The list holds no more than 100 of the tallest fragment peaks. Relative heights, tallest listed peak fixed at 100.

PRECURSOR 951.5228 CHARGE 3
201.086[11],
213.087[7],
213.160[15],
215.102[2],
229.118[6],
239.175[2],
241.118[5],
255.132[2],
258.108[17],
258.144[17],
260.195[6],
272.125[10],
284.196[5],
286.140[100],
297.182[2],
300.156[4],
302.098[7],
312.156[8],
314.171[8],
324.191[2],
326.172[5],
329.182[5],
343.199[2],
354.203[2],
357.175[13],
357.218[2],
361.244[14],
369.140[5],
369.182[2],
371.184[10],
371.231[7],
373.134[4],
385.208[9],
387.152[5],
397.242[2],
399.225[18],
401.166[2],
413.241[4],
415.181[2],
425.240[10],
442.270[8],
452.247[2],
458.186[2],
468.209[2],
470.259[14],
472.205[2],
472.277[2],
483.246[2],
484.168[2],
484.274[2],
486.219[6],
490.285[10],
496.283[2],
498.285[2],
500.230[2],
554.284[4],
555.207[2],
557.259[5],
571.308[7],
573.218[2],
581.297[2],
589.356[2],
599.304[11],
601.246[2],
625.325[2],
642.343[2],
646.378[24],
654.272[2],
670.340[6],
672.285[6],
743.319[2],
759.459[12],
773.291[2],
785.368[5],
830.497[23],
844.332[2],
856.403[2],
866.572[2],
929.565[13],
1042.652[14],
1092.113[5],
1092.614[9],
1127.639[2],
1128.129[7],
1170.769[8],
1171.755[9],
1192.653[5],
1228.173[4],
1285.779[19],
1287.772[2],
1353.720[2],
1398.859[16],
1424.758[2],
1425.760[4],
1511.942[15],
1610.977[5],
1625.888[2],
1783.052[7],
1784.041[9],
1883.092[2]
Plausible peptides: {"GEVLAEAGEDVGDVLIDKLVALGVETIK": "99%"}
Mods: none | Matched intensity: 71% | Bond coverage: 20 of 27 | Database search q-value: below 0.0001
Peaks accounted for: internal-AE 201.09 | internal-VL 213.16 | internal-DV 215.10 | internal-EV 229.12 | internal-EAG 258.11 | a_3 258.14 | y_2 260.20 | internal-AEA 272.13 | internal-VLA 284.20 | b_3 286.14 | internal-GED 302.10 | internal-LAE 314.17 | y_3 361.24 | y_7-H2O++ 371.23 | internal-AGED 373.13 | internal-LAEA 385.21 | internal-EAGE 387.15 | b_4 399.23 | internal-GEDV 401.17 | internal-EVLA 413.24 | b_5-H2O 452.25 | b_5 470.26 | y_4-H2O 472.28 | y_4 490.29 | a_6 571.31 | b_6-H2O 581.30 | y_5 589.36 | b_6 599.30 | a_7 642.34 | y_6 646.38 | b_7 670.34 | y_7 759.46 | y_8 830.50 | b_9 856.40 | y_9 929.57 | y_10 1042.65 | y_21++ 1092.11 | y_21++ iso1 1092.61 | y_22++ 1127.64 | y_12 1285.78 | b_27++ 1353.72 | y_13 1398.86 | y_14 1511.94 | y_17 1783.05 | y_17 iso1 1784.04

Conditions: Sample: Microbacterium sp. Conditions of this sample: strain: HG3. Protease used: trypsin. Instrument used: Q Exactive HF.